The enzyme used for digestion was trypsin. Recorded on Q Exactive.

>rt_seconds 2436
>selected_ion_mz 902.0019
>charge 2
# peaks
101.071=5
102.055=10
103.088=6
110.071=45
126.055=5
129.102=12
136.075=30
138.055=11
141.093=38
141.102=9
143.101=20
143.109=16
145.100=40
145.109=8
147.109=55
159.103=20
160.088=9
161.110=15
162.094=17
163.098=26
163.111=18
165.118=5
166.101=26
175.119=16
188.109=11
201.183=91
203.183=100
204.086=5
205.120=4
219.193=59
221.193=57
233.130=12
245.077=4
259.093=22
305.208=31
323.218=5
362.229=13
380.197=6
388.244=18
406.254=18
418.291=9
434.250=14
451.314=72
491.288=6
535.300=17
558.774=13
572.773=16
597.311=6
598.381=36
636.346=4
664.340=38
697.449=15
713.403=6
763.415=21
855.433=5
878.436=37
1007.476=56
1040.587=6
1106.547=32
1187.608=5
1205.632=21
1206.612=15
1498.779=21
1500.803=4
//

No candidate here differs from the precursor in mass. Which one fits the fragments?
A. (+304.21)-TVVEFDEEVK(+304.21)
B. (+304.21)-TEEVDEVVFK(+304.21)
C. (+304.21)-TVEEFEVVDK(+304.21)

B = (+304.21)-TEEVDEVVFK(+304.21). In terms of matched b and y ions, the counts are 2 for A, 11 for B and 4 for C.

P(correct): 99%
Identified fragments: 451.314 is y1, 598.381 is y2, 697.449 is y3, 1040.587 is y6, 406.254 is b1, 535.300 is b2, 664.340 is b3, 763.415 is b4, 878.436 is b5, 1007.476 is b6, 1106.547 is b7, 1187.608 is b8-H2O, 636.346 is a3, 102.055 is E immonium